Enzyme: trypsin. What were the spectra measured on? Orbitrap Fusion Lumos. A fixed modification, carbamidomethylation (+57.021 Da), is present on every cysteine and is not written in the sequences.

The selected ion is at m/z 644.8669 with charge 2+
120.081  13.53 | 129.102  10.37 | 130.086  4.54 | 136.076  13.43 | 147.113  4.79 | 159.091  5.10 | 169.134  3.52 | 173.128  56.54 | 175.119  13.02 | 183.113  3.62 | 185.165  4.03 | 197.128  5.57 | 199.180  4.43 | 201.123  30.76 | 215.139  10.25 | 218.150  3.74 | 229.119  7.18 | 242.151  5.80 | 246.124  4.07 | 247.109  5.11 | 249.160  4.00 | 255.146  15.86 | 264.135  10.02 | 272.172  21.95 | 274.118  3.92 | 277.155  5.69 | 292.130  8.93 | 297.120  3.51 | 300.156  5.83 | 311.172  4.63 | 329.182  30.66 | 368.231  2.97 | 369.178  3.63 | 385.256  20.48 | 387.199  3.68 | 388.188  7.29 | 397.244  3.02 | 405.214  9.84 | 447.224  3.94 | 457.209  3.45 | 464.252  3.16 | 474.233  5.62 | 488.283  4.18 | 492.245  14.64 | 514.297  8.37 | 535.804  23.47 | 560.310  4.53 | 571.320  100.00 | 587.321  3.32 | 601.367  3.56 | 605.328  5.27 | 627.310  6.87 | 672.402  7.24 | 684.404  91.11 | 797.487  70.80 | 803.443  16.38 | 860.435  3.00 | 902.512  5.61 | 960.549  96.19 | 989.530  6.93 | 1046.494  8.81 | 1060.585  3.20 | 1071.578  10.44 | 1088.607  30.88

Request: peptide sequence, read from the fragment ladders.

With a charge of 2+, the precursor at m/z 644.8669 amounts to 1287.719 Da as a neutral molecule.

Here is the y series, read from the C-terminus and starting from water plus a proton (19.018):
y1 175.119: +156.101 = R
y2 272.172: +97.053 = P
y3 385.256: +113.084 = L/I
y4 514.297: +129.041 = E
y5 571.320: +57.023 = G
y6 684.404: +113.084 = L/I
y7 797.487: +113.083 = L/I
y8 960.549: +163.062 = Y
y9 1088.607: +128.058 = Q
Delta mass, final y ion to intact peptide (MH+): 200.12 = possibly L/I + S, or T + V (order not shown)

b series, reading in from the N-terminus, initial value a proton (1.007):
b2 201.123: +200.116 = possibly L/I + S, or T + V (order not shown)
b3 329.182: +128.059 = Q
b4 492.245: +163.063 = Y
b5 605.328: +113.083 = L/I

The steps fix <200.116>QYLLGELPR, where a mass stands for residues that they leave open. I and L are not distinguished.

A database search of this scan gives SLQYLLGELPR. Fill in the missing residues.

200.116 Da is SL, whose residues add up to 200.116.
Calculated mass 1287.719 Da; observed 1287.719 Da.

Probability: 0.99
Labelled peaks:
175.119  y1
272.172  y2
385.256  y3
514.297  y4
571.320  y5
684.404  y6
797.487  y7
960.549  y8
1088.607  y9
201.123  b2
329.182  b3
492.245  b4
605.328  b5
255.146  y2-NH3
368.231  y3-NH3
277.155  y5-H2O 2+
1071.578  y9-NH3
535.804  y9-H2O 2+
183.113  b2-H2O
311.172  b3-H2O
474.233  b4-H2O
587.321  b5-H2O
173.128  a2
464.252  a4
242.151  internal-LQ
264.135  internal-QY-CO
292.130  internal-QY
300.156  internal-LGE
405.214  internal-LQY
136.076  imm. Y